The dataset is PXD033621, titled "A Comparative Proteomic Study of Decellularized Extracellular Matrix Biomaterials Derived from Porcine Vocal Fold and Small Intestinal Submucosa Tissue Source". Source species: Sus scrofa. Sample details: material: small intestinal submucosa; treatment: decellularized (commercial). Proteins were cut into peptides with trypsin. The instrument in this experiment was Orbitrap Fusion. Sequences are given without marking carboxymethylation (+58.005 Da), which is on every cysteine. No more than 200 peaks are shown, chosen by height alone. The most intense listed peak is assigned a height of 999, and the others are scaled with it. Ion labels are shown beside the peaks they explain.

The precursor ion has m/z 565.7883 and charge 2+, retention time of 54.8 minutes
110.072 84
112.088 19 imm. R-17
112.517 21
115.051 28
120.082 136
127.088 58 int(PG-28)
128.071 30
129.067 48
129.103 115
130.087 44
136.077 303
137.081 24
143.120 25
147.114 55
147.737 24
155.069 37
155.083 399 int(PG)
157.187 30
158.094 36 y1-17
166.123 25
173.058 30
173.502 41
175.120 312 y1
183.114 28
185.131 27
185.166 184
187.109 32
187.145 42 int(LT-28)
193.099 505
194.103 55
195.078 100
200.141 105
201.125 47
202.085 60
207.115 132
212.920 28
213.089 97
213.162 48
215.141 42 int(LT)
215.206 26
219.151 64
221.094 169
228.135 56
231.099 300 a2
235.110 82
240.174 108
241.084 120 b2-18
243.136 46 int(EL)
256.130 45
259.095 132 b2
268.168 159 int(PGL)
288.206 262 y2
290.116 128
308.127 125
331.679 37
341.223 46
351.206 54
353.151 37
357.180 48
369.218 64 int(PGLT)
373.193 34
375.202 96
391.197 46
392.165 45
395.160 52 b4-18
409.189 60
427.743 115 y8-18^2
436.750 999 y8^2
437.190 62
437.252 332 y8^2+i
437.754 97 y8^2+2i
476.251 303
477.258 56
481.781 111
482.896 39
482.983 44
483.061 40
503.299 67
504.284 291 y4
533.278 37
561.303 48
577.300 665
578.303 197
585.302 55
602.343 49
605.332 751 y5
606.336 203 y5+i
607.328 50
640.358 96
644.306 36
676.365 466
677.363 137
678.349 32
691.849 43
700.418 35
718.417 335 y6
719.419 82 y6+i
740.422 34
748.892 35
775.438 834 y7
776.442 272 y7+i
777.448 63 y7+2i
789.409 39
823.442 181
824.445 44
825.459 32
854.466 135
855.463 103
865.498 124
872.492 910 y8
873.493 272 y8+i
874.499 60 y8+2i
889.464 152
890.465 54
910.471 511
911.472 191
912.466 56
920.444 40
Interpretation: EEPGLTSELR
ID confidence: 0.99
Modifications: none | Chemical formula: C47H79N13O19 | Matched intensity: 48% | Bonds covered: 7 of 9 | Neutral mass: 1129.562 Da
Probable second peptide in the scan: GYSFVTTAER/2 at m/z 565.78, with b2 (221.094) | b3 (308.127) | y3 (375.202) | y4 (476.251) | y5 (577.300) | y6 (676.365) | y7 (823.442) | y8 (910.471)